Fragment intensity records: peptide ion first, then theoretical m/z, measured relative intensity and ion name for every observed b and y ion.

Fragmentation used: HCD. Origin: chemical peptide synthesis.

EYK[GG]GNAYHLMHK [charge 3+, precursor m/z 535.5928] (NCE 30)
147.113/0.25 "y1"
284.172/0.17 "y2"
293.113/0.04 "b2"
333.181/0.12 "y5^2"
414.713/0.08 "y6^2"
415.212/0.19 "y3"
450.231/0.07 "y7^2"
507.253/0.09 "y8^2"
528.296/0.26 "y4"
535.251/0.34 "b3"
535.764/1.00 "y9^2"
656.833/0.27 "y10^2"
665.355/0.31 "y5"
729.833/0.16 "b11^2"
738.364/0.06 "y11^2"
828.419/0.11 "y6"
899.456/0.06 "y7"
1070.520/0.05 "y9"
1190.559/0.03 "b9"

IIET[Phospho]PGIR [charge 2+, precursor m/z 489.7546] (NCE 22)
175.119/0.02 "y1"
227.175/0.49 "b2"
356.218/0.05 "b3"
376.671/0.06 "y6^2"
433.213/0.18 "y7^2"
442.277/0.28 "y4"
537.232/0.02 "b4"
623.291/0.10 "y5"
752.334/1.00 "y6"
865.418/0.21 "y7"

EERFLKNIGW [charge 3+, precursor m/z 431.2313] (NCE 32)
205.097/1.00 "y1"
262.119/0.54 "y2"
402.224/0.04 "b6^2"
415.194/0.29 "b3"
459.246/0.40 "b7^2"
489.246/0.03 "y4"
515.788/0.06 "b8^2"
562.262/0.27 "b4"
581.822/0.05 "y9^2"
617.341/0.23 "y5"
675.346/0.73 "b5"
803.441/0.28 "b6"
917.484/0.09 "b7"

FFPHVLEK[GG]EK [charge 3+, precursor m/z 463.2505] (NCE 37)
147.113/0.13 "y1"
265.132/0.06 "b4^2"
276.155/0.12 "y2"
295.144/0.08 "b2"
392.197/0.02 "b3"
498.777/0.78 "y7^2"
518.293/0.52 "y3"
529.256/0.06 "b4"
547.304/0.22 "y8^2"
628.324/0.02 "b5"
647.336/0.38 "y4"
760.420/1.00 "y5"
859.488/0.78 "y6"
996.547/0.20 "y7"